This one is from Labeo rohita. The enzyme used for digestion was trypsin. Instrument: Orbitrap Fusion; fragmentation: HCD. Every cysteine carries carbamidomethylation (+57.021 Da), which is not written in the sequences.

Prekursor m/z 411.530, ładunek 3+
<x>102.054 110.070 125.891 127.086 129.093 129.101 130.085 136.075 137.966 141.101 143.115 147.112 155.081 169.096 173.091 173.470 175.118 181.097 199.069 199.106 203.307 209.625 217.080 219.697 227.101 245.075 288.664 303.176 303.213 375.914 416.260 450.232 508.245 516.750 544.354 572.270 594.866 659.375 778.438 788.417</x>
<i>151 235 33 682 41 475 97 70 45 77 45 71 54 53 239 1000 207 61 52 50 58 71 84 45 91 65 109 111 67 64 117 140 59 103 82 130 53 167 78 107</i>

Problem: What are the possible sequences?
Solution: AEDEEDKLQR (near certain, 99%)

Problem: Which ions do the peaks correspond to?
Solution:
173.09: a2
175.12: y1
659.38: y5
102.05: immonium E
450.23: y7-H2O^2
572.27: y9-H2O^2
416.26: y3
303.18: y2
788.42: y6
516.75: y8^2
544.35: y4